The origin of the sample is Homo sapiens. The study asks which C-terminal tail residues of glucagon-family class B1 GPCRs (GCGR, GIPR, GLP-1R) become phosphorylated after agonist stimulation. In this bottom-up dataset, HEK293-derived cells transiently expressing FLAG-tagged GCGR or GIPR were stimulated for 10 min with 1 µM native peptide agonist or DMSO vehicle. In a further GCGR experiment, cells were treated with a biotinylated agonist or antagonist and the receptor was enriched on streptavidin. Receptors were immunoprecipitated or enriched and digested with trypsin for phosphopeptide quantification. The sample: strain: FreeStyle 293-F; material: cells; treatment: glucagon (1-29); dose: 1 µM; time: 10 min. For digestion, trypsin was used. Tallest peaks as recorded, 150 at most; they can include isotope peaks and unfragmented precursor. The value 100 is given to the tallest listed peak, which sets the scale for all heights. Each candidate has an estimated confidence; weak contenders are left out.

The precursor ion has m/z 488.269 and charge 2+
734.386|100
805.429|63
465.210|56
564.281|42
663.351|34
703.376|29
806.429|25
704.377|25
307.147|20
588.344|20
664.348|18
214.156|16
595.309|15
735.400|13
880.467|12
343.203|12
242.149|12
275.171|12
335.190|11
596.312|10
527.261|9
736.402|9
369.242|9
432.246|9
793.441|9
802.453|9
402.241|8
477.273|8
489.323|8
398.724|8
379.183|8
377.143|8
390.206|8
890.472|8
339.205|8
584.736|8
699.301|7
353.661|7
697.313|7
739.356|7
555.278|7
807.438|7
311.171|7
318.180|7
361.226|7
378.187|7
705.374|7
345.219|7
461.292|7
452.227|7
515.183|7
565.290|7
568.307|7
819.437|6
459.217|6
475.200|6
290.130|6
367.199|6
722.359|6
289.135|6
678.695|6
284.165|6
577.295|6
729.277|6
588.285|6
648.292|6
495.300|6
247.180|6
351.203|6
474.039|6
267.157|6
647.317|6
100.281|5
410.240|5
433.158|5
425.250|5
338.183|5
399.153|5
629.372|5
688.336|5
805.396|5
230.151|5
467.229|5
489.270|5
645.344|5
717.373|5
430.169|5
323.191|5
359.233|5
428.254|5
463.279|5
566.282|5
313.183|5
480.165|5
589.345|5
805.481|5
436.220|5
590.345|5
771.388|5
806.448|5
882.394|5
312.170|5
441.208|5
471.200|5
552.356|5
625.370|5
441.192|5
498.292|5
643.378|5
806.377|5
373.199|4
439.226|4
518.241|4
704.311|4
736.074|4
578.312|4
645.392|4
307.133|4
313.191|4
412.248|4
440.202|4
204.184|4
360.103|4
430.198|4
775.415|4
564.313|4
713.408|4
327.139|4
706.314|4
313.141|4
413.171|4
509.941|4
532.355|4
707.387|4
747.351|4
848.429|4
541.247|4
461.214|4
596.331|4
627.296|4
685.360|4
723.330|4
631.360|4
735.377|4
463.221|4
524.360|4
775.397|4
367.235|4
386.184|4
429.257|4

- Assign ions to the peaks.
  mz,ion
307.147,y2
378.187,y3
465.210,y4
564.281,y5
663.351,y6
734.386,y7
805.429,y8
242.149,b2
313.183,b3
412.248,b4
289.135,y2-H2O
645.344,y6-H2O
717.373,y7-NH3
214.156,a2
565.290,y5 isotope
806.429,y8 isotope
807.438,y8 2nd isotope

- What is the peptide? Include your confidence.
  (cam)-LAAVVSAC(cam)K [very likely]

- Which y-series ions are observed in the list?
  y2, y3, y4, y5, y6, y7 and y8.

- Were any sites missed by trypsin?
  The peptide contains none.

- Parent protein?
  DNA-dependent protein kinase catalytic subunit (PRKDC, P78527), residues 1448 to 1456.

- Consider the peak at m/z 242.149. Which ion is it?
  The ion b2 accounts for m/z 242.149: the first 2 residues (LA), charge 1+.